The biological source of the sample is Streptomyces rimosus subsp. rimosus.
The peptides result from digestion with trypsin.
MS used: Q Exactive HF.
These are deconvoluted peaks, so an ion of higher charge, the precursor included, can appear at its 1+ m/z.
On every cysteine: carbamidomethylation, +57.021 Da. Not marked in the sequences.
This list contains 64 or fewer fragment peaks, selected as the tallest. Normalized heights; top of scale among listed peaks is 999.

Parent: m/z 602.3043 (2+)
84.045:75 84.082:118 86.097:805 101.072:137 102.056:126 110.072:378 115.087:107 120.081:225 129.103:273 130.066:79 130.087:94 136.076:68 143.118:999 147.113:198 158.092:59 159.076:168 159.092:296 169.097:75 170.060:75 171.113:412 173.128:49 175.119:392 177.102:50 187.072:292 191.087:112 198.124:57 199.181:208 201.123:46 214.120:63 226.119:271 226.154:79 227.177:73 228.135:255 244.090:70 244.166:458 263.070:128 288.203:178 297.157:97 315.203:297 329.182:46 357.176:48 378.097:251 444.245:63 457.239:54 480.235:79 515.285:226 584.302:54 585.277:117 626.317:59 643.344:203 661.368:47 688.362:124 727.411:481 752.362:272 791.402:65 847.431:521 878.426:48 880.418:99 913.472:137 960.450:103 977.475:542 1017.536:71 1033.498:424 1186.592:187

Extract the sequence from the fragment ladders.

The precursor appears at m/z 602.3043 with charge 2+; its neutral mass is 1202.594 Da.

We read the y series from the C-terminus, starting from water plus a proton (19.018):
y1 147.113: +128.095 = K
y2 244.166: +97.053 = P
y3 315.203: +71.037 = A
y4 444.245: +129.042 = E
y5 515.285: +71.040 = A
y6 643.344: +128.059 = Q
y8 847.431: +204.087 = a mass that would fit F + G
y ion 1033.498: +186.067 = a mass that would fit W, or A + D, or E + G
Delta (MH+ - last y): 170.10 = a mass that would fit A + V, or G + L/I

b series, reading in from the N-terminus, initial value a proton (1.007):
b2 171.113: +170.106 = a mass that would fit A + V, or G + L/I
b3 228.135: +57.022 = G
b4 357.176: +129.041 = E
b ion 960.450: +603.274 = a gap (residues unknown)
Between the last b ion and the whole peptide (MH+ - H2O): 225.14 = a mass that would fit K + P

The steps fix <170.106>GE<204.087>QAEAPK, where a mass stands for residues that they leave open.

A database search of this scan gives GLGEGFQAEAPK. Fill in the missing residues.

GL accounts for the 170.106 gap (calc. 170.106).
GF accounts for the 204.087 gap (calc. 204.090).
Whole peptide: calculated 1202.593 Da, measured 1202.594.

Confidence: confident
Assignments: immonium E-H2O = 84.045, immonium K-NH3 = 84.082, immonium L/I = 86.097, immonium Q = 101.072, immonium E = 102.056, immonium F = 120.081, y1-H2O = 129.103, y1-NH3 = 130.087, a2 = 143.118, y1 = 147.113, internal GE-CO = 159.076, internal AP = 169.097, b2 = 171.113, internal GE = 187.072, y2-H2O = 226.154, b3 = 228.135, y2 = 244.166, y3 = 315.203, a4 = 329.182, b4 = 357.176, y4 = 444.245, y5 = 515.285, y6-NH3 = 626.317, y6 = 643.344, y8 = 847.431, b10 = 960.450, y10 = 1033.498